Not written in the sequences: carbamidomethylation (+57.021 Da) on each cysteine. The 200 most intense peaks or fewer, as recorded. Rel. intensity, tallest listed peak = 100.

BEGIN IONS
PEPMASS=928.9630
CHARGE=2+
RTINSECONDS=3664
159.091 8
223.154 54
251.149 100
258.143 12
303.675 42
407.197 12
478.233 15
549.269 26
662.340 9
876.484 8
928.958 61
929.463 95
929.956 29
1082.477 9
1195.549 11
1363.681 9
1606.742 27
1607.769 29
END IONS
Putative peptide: HLGWTEAADTIIAAMEK 0.90
Elemental formula: C82H129N21O26S; Calculated mass: 1855.9138 Da; Precursor error: -1.3 ppm; Share of listed intensity explained: 82%; Neutral mass: 1855.911 Da; Order not shown by the fragments: H1-L2, G3-W4, T5-D9, M15-K17
Fragment matches:
407.197 y3
478.233 y4
549.269 y5
662.340 y6
876.484 y8
1363.681 y13
1606.742 y15
251.149 b2
1082.477 b10
1195.549 b11
258.143 y2-H2O
223.154 a2
928.958 parent++
159.091 W immonium
929.463 parent++ 13C

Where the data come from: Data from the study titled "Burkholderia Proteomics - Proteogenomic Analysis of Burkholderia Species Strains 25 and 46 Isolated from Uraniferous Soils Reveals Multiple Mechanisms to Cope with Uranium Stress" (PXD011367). Sample from Burkholderia sp. H5.7(2011). Sample details: strain: SRS-46; genome: SAMN08567954; material: cells; treatment: uranyl nitrate; dose: 1000 µM uranium; time: 1 day; medium: 4 M medium with 0.04% yeast extract. Digestion was done with trypsin. The peptides were measured on Q Exactive.